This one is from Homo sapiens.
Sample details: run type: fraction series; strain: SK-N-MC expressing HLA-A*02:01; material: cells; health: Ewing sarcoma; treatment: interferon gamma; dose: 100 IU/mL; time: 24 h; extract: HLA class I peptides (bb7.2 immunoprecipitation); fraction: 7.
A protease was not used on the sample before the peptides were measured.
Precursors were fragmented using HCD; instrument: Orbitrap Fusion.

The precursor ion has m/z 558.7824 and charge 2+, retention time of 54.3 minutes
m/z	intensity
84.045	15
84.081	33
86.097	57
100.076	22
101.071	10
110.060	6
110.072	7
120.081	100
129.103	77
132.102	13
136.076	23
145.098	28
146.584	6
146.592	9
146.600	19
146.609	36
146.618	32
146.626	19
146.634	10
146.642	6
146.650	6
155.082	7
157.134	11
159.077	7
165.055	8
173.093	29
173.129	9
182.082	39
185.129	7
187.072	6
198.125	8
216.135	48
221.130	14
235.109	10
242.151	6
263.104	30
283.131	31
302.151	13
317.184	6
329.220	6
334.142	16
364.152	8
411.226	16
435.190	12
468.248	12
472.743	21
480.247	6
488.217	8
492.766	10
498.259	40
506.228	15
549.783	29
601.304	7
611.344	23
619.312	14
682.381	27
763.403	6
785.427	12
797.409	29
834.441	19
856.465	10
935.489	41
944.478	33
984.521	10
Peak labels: 84.081 imm. K-NH3; 86.097 imm. L/I; 120.081 imm. F; 136.076 imm. Y; 145.098 a2; 155.082 b2-H2O; 157.134 internal AI-CO; 159.077 internal DA-CO; 173.093 b2; 182.082 y1; 185.129 internal AI; 187.072 internal DA; 198.125 internal SK-H2O; 216.135 internal SK; 235.109 internal FD-CO; 263.104 internal FD; 283.131 y2; 302.151 b3-H2O; 317.184 internal SKT; 329.220 internal ISK; 334.142 internal FDA; 364.152 internal TFD; 411.226 y3; 435.190 b4; 468.248 b9^2; 472.743 y8^2; 480.247 y4-H2O; 488.217 b5-H2O; 498.259 y4; 506.228 b5; 549.783 precursor-H2O^2; 601.304 b6-H2O; 611.344 y5; 619.312 b6; 682.381 y6; 797.409 y7; 834.441 b8; 935.489 b9; 944.478 y8
First choice: ATFDAISKTY [99%]
Mods: none
Monoisotopic mass: 1115.5499 Da
Backbone bonds with an ion: 8 of 9
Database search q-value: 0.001
Species: Homo sapiens
Neutral mass: 1115.550 Da